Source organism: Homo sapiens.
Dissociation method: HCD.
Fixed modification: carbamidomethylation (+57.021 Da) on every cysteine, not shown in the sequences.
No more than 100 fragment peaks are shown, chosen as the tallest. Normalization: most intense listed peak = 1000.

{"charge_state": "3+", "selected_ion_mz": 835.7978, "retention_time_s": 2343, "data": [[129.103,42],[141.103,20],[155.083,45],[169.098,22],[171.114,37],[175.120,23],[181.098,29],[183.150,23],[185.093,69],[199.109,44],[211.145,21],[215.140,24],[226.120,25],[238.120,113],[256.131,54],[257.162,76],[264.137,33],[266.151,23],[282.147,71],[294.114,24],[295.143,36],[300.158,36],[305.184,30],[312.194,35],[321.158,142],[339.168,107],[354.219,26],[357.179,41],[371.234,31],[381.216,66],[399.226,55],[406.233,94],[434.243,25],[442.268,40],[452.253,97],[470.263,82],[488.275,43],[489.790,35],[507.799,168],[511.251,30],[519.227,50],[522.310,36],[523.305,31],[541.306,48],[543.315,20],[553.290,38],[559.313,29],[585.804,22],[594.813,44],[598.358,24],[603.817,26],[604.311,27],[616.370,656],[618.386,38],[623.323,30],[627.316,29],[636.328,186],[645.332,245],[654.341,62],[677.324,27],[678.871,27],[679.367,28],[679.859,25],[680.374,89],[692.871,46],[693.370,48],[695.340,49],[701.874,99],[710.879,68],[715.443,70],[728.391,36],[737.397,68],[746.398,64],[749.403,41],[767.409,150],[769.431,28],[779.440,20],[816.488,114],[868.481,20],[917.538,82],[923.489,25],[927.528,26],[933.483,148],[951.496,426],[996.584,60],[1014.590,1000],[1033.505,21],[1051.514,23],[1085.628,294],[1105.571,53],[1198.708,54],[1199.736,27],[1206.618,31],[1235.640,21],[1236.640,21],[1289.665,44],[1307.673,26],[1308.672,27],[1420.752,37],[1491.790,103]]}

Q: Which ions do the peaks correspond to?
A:
y3 305.184
y4 406.233
y6 616.370
y7 715.443
y8 816.488
y9 917.538
y10 1014.590
y10^2+ 507.799
y11 1085.628
y11^2+ 543.315
y12 1198.708
b3 257.162
b4 354.219
b6 522.310
b8 680.374
b9 767.409
b11 951.496
b13 1105.571
b13^2+ 553.290
b14 1206.618
b14^2+ 603.817
b15 1307.673
b15^2+ 654.341
b16 1420.752
b16^2+ 710.879
b17 1491.790
b17^2+ 746.398
y1-H2O 129.103
y6-H2O 598.358
y10-H2O 996.584
y16-NH3^2+ 769.431
b2-NH3 169.098
b5-NH3 434.243
b9-H2O 749.403
b11-H2O 933.483
b14-H2O^2+ 594.813
b15-H2O 1289.665
b15-H2O^2+ 645.332
b16-H2O^2+ 701.874
b17-H2O^2+ 737.397
internal PG 155.083
internal PT-CO 171.114
internal PT-H2O 181.098
internal PI-CO 183.150
internal SP 185.093
internal PT 199.109
internal PI 211.145
internal TL 215.140
internal GAP 226.120
internal PGT-H2O 238.120
internal PGT 256.131
internal PSP-H2O 264.137
internal APP 266.151
internal PSP 282.147
internal PTT 300.158
internal PIT 312.194
internal PSPG 339.168
internal PGTT 357.179
internal PTTV 399.226
internal PGTTL 470.263
internal PPAGTS 511.251
internal PGTTLA 541.306
b15 iso1 1308.672

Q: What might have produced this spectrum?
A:
- KGAPPAGTSPSPGTTLAPTTVPITSAK | 99%

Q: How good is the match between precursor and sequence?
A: Calculated m/z: 835.7901; error: +9.2 ppm.